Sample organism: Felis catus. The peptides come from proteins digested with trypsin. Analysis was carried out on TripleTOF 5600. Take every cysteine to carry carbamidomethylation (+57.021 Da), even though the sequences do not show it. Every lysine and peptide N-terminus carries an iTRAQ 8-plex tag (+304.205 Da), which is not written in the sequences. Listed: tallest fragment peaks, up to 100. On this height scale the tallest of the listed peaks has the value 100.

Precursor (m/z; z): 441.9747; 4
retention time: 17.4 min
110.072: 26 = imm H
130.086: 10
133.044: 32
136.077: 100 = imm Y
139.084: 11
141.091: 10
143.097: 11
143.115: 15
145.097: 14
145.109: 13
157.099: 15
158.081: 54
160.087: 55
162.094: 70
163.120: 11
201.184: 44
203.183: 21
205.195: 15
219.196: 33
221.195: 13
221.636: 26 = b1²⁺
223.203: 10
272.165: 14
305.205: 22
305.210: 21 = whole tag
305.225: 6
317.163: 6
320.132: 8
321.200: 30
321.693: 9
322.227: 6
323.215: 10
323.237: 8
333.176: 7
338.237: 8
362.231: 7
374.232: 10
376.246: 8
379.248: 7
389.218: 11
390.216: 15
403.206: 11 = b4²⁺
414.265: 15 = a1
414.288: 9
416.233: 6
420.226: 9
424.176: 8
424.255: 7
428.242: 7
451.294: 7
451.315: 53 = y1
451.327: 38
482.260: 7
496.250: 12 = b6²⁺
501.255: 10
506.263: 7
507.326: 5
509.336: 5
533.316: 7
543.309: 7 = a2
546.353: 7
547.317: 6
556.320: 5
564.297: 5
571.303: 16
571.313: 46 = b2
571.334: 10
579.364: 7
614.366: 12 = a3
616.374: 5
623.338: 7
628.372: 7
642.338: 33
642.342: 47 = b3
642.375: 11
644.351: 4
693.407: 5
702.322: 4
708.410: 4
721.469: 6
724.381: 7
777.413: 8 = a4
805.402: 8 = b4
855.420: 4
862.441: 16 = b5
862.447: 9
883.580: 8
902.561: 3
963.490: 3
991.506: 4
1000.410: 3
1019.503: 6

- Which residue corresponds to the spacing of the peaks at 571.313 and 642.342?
  Between the peaks lies a gap of 71.029, matching alanine (A), for which the residue mass is 71.037.

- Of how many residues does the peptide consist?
  The peptide is 9 residues long.

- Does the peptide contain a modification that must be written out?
  No, none to report.

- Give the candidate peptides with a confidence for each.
    HEAYGECYK (prob. 0.99)